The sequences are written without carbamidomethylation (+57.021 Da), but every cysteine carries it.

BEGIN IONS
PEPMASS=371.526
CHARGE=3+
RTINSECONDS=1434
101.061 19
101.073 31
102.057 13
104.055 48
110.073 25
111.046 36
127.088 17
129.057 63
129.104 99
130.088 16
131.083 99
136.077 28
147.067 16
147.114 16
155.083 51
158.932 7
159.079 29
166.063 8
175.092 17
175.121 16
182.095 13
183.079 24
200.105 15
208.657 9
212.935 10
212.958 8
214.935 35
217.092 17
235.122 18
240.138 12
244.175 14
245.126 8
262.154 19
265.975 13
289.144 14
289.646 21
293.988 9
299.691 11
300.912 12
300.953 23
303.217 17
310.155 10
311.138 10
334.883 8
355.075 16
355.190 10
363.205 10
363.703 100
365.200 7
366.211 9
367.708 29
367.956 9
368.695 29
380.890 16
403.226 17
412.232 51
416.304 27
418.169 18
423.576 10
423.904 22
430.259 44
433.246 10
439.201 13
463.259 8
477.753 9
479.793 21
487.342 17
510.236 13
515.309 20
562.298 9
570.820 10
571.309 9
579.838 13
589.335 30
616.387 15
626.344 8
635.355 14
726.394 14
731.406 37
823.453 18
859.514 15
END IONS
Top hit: SAMPHGVASQK
Confidence: very strong, 99%
PTMs: none
Chemical formula: C46H77N15O15S
Theoretical neutral mass: 1111.5444 Da
Intensity explained: 36%
From protein: Xaa-Pro peptidase family protein (RAK27_06660, A0AAW9JXH0)
Organism: Carnobacterium maltaromaticum
What each peak is:
mz,ion
101.073,imm Q
104.055,imm M
110.073,imm H
129.104,y1-H2O+
130.088,y1-NH3+
131.083,a2+
147.114,y1+
159.079,b2+
355.190,y7-NH3++
363.703,y7++
365.200,int. HGVA
403.226,y8-H2O++
412.232,y8++
433.246,y4+
477.753,y9++
589.335,y6+
726.394,y7+
823.453,y8+

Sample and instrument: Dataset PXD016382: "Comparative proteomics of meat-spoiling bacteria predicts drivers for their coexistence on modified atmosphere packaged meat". Conditions of this sample: material: bacterial cells; medium: meat simulation medium; time: exponential growth phase. Cleavage enzyme: trypsin. MS2 spectra: HCD, acquired on Q Exactive HF-X.